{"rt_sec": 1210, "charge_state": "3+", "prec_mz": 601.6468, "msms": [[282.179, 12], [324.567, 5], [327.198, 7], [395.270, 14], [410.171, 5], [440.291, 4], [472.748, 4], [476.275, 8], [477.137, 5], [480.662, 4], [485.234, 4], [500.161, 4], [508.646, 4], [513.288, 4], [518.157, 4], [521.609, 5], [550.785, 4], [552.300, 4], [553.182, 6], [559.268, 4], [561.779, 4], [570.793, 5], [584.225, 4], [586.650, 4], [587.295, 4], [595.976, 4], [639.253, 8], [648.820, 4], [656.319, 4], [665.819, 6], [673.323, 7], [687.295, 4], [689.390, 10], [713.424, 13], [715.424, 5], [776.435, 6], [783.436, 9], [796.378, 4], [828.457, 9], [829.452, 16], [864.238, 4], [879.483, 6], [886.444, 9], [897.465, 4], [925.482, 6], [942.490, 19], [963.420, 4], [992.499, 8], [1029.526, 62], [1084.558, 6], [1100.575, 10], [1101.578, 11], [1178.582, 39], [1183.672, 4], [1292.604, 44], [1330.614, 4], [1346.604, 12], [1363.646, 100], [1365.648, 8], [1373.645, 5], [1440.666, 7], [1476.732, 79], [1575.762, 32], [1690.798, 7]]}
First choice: LNVIANGEDTSVNKNSK (confidence 0.99)
Precursor mass error: +0.9 ppm; Backbone bonds with an ion: 8 of 16; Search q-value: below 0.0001; From protein: OmpA-OmpF porin, OOP family (SAMN05444388_104169, A0A1M6V170); Protein positions: 390-406; Observed mass: 1801.919 Da; Order not shown by the fragments: L1-V3, G7-E8, D9-T10, V12-N13, K14-K17
Explained peaks:
- y4, 476.275
- y6 +VN, 689.390
- y7 +S, 776.435
- y9 +DT, 992.499
- y11 +GE, 1178.582
- y12 +N, 1292.604
- y13 +A, 1363.646
- y14 +I, 1476.732
- b3 +LNV, 327.198
- b4 +I, 440.291
- y13-NH3, 1346.604
- y13-H2O(2+), 673.323
- precursor-NH3(3+), 595.976

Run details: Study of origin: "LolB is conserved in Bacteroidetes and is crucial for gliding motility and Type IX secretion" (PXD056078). Organism(s): Flavobacterium johnsoniae. The digest was prepared with trypsin. Spectra from timsTOF Pro.